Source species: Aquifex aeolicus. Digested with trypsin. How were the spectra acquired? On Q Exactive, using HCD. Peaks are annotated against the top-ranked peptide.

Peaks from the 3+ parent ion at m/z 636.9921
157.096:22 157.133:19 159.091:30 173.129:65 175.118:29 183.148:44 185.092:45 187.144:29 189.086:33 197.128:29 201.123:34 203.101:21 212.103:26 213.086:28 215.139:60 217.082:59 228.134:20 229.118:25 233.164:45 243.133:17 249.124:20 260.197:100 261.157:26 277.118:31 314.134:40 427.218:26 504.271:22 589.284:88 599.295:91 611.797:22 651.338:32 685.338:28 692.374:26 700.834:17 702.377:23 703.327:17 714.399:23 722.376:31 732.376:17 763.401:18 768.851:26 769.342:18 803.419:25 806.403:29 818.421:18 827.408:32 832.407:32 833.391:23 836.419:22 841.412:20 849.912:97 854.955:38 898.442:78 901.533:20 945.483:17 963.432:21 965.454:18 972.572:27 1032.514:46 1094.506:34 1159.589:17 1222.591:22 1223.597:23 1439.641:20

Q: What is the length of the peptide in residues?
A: 16 residues.

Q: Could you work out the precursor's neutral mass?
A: It is 1907.954 Da, since (m/z − 1.00728) × 3 gives that value.

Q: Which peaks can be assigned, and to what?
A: y2 +IK = 260.197 | y4 +ED = 504.271 | y5 +F = 651.338 | y6 +A = 722.376 | y7 +N = 836.419 | y8 +E = 965.454 | y9 +E = 1094.506 | y10 +K = 1222.591 | y10++ = 611.797 | y11++ +F = 685.338 | y13++ +EI = 806.403 | y14++ +S = 849.912 | y15++ +P = 898.442 | y15+++ = 599.295 | b4 = 427.218 | y7-H2O = 818.421 | y14-NH3++ = 841.412 | a2 = 183.148 | int PSE = 314.134 | y10 isotope = 1223.597

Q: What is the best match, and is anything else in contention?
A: IPSEIFKEENAFEDIK
Reliability: 99%